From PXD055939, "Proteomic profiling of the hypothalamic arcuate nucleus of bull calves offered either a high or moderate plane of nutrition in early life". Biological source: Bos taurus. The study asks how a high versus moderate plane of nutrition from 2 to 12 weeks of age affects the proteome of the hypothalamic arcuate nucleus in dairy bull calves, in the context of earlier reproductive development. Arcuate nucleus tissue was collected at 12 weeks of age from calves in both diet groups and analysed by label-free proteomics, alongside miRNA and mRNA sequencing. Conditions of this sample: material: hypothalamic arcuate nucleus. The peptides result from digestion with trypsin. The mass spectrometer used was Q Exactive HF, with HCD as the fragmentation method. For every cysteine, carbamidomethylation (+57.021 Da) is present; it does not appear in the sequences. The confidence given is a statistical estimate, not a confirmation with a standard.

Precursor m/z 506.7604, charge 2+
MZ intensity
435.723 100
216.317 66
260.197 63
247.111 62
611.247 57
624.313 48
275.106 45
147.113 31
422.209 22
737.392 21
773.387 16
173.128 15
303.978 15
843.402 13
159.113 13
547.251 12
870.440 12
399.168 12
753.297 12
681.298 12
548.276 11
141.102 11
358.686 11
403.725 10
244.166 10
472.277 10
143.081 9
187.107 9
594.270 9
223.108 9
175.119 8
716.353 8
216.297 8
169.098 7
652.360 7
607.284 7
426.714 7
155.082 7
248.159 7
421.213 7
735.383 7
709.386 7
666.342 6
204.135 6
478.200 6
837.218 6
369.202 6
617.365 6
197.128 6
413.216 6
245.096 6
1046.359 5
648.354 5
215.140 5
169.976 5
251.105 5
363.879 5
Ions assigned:
| m/z | ion |
|---|---|
| 147.11 | y(1)+ |
| 260.20 | y(2)+ |
| 472.28 | y(4)+ |
| 358.69 | y(6)++ |
| 773.39 | y(7)+ |
| 870.44 | y(8)+ |
| 435.72 | y(8)++ |
| 143.08 | b(2)+ |
| 709.39 | y(7)-CH4SO+ |
| 403.73 | y(8)-CH4SO++ |
| 426.71 | y(8)-H2O++ |
| 399.17 | int(PGPM[Oxidation]) |
| 611.25 | int(PGPM[Oxidation]PD) |
Sequence: AAPGPM[Oxidation]PDLK, probability 85% / AAPGP[Oxidation]MPDLK, probability 10%
The fragments leave the site open.
Elemental formula: C44H73N11O14S
Theoretical neutral mass: 1011.5059 Da
Precursor mass error: +0.3 ppm
Share of listed intensity explained: 38%
Backbone bonds with an ion: 6 of 9
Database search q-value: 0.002
Source protein: Microtubule-associated protein tau (MAPT, P29172)
Protein's organism: Bos taurus
Peptide ends: one end was not made by the enzyme